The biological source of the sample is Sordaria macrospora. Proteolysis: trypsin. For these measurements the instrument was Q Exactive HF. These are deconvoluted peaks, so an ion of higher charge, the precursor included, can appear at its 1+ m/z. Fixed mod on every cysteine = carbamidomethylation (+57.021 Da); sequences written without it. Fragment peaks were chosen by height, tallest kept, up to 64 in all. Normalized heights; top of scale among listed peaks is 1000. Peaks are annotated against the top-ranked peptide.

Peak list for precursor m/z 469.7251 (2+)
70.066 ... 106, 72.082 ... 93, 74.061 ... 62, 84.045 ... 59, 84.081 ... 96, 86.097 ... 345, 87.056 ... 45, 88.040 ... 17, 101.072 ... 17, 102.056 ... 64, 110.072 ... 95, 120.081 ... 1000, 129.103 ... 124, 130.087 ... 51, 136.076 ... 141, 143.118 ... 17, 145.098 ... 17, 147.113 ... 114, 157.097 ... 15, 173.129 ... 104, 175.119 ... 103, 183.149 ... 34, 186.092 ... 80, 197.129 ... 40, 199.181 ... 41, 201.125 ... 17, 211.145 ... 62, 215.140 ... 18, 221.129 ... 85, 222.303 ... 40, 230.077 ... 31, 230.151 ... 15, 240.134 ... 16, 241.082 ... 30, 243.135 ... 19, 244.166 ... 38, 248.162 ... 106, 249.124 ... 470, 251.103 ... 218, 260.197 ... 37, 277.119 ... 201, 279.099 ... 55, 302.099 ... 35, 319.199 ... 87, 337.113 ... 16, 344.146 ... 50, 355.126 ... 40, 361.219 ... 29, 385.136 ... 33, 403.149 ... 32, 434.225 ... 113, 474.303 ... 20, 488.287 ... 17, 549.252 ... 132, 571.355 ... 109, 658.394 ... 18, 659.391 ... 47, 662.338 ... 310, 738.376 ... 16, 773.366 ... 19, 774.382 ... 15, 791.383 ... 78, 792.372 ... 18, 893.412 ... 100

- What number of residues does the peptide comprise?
  8 residues.

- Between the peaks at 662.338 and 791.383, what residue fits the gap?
  The interval measures 129.045 and matches glutamate (E), residue mass 129.043.

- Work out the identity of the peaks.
  147.113  y1 +K
248.162  y2 +T
319.199  y3 +A
434.225  y4 +D
549.252  y5 +D
662.338  y6 +I
791.383  y7 +E
277.119  b2 +FE
129.103  y1-H2O
130.087  y1-NH3
230.151  y2-H2O
773.366  y7-H2O
249.124  a2
215.140  int(EI-CO)
243.135  int(EI)
302.099  int(DDA)
344.146  int(IDD)
403.149  int(DDAT)
74.061  T immonium
84.045  E-H2O immonium
84.081  K-NH3 immonium
86.097  L/I immonium
88.040  D immonium
102.056  E immonium
120.081  F immonium

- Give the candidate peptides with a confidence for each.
  1) FEIDDATK [confident]

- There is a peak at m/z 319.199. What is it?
  Identity of m/z 319.199: y3 - the last 3 residues (ATK), charge 1+.

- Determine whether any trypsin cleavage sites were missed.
  No.